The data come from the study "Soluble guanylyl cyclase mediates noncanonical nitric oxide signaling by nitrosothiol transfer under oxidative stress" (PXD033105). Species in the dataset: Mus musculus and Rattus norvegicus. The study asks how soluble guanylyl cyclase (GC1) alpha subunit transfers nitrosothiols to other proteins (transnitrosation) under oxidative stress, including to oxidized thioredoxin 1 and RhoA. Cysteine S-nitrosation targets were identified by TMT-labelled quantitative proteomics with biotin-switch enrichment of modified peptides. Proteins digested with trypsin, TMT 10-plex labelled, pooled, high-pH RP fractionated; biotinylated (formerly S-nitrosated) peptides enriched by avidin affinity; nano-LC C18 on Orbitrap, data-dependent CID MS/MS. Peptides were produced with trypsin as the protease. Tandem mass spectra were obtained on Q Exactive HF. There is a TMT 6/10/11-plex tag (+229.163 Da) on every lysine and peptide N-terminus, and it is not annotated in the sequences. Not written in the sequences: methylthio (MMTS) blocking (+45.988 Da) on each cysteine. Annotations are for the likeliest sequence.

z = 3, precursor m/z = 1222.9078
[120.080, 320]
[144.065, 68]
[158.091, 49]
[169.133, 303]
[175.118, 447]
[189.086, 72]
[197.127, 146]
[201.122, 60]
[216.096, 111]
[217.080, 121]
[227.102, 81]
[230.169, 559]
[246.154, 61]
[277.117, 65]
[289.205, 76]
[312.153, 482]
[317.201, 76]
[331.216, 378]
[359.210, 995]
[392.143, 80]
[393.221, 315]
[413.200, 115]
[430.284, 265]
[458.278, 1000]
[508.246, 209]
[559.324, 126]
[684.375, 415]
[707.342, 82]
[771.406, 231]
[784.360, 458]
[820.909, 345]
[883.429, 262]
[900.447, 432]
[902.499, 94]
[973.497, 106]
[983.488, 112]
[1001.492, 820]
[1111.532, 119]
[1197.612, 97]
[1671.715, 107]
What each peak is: y1 (175.118); y2 (246.154); y3 (393.221); y4 (508.246); y6 (784.360); y7 (883.429); y9 (1111.532); y14 (1671.715); b1 (359.210); b2 (458.278); b4 (684.375); b5 (771.406); b6 (900.447); b7 (1001.492); b9 (1197.612); y1-NH3 (158.091); b7-H2O (983.488); a1 (331.216); a2 (430.284); a7 (973.497); VP-CO internal (169.133); ES-CO internal (189.086); VP internal (197.127); TN internal (216.096); ES internal (217.080); PE internal (227.102); FE internal (277.117); PVD internal (312.153); FED internal (392.143); VPES internal (413.200); immonium F (120.080); intact tag (230.169)
Peptide: EVPESETPVDTNLIELDTNDDDIVFEDFAR - very high, 99%
Elemental formula: C156[13C]4H245N36[15N]O61
Monoisotopic mass: 3665.7311 Da
Precursor error: -8.1 ppm
Bond coverage: 15 of 29
Precursor neutral mass: 3665.702 Da